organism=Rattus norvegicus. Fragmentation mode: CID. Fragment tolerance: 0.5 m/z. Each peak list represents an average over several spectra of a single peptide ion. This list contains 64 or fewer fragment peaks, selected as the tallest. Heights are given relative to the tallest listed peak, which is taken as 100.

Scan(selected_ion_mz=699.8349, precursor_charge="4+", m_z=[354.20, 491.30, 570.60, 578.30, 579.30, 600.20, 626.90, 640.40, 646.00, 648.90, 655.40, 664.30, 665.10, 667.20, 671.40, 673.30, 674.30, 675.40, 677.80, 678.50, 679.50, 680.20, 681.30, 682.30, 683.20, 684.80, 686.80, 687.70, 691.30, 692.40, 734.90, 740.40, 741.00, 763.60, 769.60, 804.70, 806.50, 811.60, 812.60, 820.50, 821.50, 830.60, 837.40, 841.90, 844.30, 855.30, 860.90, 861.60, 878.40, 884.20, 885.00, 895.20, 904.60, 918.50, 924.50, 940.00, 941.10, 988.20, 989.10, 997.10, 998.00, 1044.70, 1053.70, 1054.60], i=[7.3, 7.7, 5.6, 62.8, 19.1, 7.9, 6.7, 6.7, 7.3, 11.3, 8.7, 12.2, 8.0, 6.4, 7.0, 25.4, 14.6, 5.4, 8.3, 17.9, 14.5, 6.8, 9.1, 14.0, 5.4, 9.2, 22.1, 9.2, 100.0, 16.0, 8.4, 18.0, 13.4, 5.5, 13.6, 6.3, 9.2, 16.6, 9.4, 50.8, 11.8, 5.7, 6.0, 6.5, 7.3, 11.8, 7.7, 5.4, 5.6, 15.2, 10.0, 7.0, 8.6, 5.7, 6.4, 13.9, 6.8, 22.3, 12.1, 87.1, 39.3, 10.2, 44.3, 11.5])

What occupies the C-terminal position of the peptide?
Residue: lysine (K).

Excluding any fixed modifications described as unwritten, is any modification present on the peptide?
Yes, namely carbamidomethylation on C5 and carbamidomethylation on C12.

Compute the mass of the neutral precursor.
2795.310 Da, i.e. (m/z − 1.00728) × 4.

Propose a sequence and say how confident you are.
GSNTC[Carbamidomethyl]ELVFEDC[Carbamidomethyl]KVPAANILSQESK - almost certain, 99%

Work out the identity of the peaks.
y4 at 491.30, y5 at 578.30, y6 at 691.30, y8 at 918.50, y15^2 at 830.60, b14^2 at 820.50, b16^2 at 904.60, b17^2 at 940.00, b18^2 at 997.10, b19^2 at 1053.70, b8-NH3 at 844.30, y6-H2O or y18-H2O^3 at 673.30, y5 13C at 579.30, y6 13C at 692.40

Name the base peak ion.
m/z 691.30: y6, the last 6 residues (LSQESK), charge 1+.

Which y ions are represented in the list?
y4, y5, y6, y8 and y15.

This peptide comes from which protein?
Isovaleryl-CoA dehydrogenase, mitochondrial (Ivd, P12007), residues 248 to 272.

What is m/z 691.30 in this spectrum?
m/z 691.30: y6, the last 6 residues (LSQESK), charge 1+.